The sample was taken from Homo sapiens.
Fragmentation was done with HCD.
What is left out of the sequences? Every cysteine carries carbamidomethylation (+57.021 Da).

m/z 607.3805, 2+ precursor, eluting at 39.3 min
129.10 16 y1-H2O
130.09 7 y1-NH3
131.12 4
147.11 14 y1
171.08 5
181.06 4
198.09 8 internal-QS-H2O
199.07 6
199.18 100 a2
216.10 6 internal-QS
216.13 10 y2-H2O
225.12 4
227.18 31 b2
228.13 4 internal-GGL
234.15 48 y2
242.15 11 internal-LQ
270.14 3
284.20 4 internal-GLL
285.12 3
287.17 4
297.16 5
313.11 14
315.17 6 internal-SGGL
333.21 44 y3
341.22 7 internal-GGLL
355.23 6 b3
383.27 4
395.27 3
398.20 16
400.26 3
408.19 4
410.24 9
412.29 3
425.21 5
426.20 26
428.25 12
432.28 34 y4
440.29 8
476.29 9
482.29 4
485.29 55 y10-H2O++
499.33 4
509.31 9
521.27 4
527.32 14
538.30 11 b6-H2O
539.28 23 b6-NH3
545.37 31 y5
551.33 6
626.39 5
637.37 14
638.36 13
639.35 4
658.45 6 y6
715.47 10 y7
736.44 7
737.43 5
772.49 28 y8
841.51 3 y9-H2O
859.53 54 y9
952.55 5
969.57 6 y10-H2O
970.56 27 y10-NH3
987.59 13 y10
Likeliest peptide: LLQSGGLLVVSK - very strong, 99%
Chemical formula: C55H100N14O16
Theoretical neutral mass: 1212.7442 Da
Bond coverage: 10 of 11
Protein: Prostamide/prostaglandin F synthase (PRXL2B, Q8TBF2)